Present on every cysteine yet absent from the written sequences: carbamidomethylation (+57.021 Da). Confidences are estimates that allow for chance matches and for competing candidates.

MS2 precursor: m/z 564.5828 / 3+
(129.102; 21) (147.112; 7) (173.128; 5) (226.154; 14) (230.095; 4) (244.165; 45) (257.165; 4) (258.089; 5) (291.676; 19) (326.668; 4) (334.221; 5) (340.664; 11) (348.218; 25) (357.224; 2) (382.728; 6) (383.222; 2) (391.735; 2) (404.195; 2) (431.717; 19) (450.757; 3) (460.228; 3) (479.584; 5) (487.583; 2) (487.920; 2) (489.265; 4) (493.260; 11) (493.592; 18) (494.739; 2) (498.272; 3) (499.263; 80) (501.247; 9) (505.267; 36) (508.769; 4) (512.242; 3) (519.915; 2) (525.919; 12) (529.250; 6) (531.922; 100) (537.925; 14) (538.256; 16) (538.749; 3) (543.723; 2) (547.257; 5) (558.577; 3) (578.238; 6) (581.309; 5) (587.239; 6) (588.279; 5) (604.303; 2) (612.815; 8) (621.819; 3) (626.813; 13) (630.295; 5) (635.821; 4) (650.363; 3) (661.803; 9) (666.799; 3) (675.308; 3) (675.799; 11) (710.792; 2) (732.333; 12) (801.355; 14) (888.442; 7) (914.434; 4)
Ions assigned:
m/z 129.102: y1-H2O
m/z 147.112: y1
m/z 173.128: a2
m/z 226.154: y2-H2O
m/z 230.095: int(PC-CO)
m/z 244.165: y2
m/z 257.165: b4²⁺
m/z 258.089: int(PC)
m/z 291.676: b5-H3PO4²⁺
m/z 340.664: b5²⁺
m/z 348.218: b6-H3PO4²⁺
m/z 357.224: b3
m/z 404.195: y3
m/z 431.717: b7-H3PO4²⁺
m/z 460.228: b8-H3PO4²⁺
m/z 501.247: y4
m/z 531.922: p-H3PO4³⁺
m/z 543.723: b9-H2O²⁺
m/z 547.257: b10-H3PO4²⁺
m/z 558.577: p-H2O³⁺
m/z 587.239: b10-H2O²⁺
m/z 588.279: y5
m/z 675.308: y6
m/z 675.799: b12-H3PO4²⁺
m/z 732.333: y7
m/z 801.355: y8-H3PO4
m/z 914.434: y9-H3PO4
Best match: SLRRS[+79.9663]LS[+79.9663]GSSPCPK, probability 0.90 or S[+79.9663]LRRSLS[+79.9663]GSSPCPK, probability 0.05
Monoisotopic mass: 1690.7263 Da
Mass error: +0.1 ppm
From protein: Serine/arginine repetitive matrix protein 2 (Srrm2, Q8BTI8)
Protein positions: 769-782
Neutral mass: 1690.727 Da
Order not fixed by the main ion series: S1-R3, L6-S7

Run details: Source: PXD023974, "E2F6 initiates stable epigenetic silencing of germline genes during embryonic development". Source species: Mus musculus. Sample conditions: strain: E14TG2a embryonic stem cells; material: nuclear extract; genotype: 3xHA-E2F6 expressing; treatment: anti-HA immunoprecipitation. Spectrometer: Q Exactive Plus.